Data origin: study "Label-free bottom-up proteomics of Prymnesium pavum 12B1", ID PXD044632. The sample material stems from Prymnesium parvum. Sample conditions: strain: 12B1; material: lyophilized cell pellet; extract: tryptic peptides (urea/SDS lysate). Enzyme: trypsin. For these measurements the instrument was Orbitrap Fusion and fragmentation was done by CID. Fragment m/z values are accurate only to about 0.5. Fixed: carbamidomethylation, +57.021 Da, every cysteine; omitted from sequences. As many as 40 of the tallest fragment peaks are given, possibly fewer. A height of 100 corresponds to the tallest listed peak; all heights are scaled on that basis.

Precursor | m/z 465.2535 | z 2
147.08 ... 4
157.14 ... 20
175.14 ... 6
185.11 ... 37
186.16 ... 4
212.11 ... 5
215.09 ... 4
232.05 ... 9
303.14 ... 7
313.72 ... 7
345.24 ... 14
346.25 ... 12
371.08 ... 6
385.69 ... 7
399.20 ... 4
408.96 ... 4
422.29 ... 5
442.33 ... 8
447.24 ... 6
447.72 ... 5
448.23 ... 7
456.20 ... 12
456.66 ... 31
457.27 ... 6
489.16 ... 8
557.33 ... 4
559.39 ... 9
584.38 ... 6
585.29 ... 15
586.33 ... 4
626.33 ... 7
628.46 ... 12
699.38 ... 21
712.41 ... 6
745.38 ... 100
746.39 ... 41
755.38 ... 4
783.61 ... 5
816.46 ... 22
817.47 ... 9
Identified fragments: 147.08 (y1 +K); 346.25 (y3 +AQ); 559.39 (y5 +NV); 745.38 (y7 +GE); 816.46 (y8 +A); 185.11 (b2 +IA); 371.08 (b4 +GE); 584.38 (b6 +NV); 157.14 (a2); 456.66 (prec-H2O^2+); 746.39 (y7 13C); 817.47 (y8 13C)
Candidate: IAGENVAQK 98%
Mods: none; Chemical formula: C39H68N12O14; Theoretical neutral mass: 928.4978 Da; Share of listed intensity explained: 59%; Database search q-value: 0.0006; Source protein: Sodium/calcium exchanger membrane region domain-containing protein (AB1Y20_018380, A0AB34JN83); Residues: 247-255; Species: Prymnesium parvum; Observed mass: 928.492 Da